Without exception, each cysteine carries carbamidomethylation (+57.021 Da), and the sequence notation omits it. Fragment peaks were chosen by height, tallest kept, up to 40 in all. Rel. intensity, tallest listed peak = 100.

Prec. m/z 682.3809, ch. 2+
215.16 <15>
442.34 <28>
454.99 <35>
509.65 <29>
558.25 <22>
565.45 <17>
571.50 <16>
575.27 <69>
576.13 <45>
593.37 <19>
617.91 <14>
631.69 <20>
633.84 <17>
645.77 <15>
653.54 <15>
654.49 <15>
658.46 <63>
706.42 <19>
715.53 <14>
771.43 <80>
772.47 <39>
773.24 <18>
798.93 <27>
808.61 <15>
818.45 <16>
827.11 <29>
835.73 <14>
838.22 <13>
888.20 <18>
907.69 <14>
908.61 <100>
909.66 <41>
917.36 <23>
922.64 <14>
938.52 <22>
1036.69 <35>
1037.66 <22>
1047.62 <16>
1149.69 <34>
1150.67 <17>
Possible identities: {"TILQHLSEAWR[Label:13C(6)15N(4)]": "almost certain"}
Matched intensity: 61% | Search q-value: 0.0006 | Source protein: Pre-mRNA-processing-splicing factor 8 (Prpf8, Q99PV0) | Organism: Mus musculus | Residues the ladder does not order: T1-I2, A9-R11
Fragment ions: y7 at 908.61, y6 at 771.43, y9²⁺ or b5-H2O at 575.27, y5 at 658.46, y7 M+1 at 909.66, y6 M+1 at 772.47, y8 at 1036.69, y7²⁺ at 454.99, y9 at 1149.69, y3 at 442.34, y8 M+1 at 1037.66, b5 at 593.37, b6 at 706.42, y9 M+1 at 1150.67, a5 at 565.45, y4 at 571.50, b2 at 215.16, b8 at 922.64

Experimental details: The analysed material came from Mus musculus. The study asks whether TET1 has catalytic activity-independent functions at bivalent genes in mouse embryonic stem cells by mapping its protein interactome. FLAG-tagged TET1 immunoprecipitates were compared with empty-vector immunoprecipitates by SILAC, in two label-swapped biological replicates. Experimental condition: material: embryonic stem cells; silac mix: empty vector IP (light) vs Tet1 FLAG IP (heavy). The digest was prepared with trypsin. Precursors were fragmented using CID; instrument: LTQ Orbitrap Velos. Fragments were measured at unit resolution, so match them within 0.5 m/z.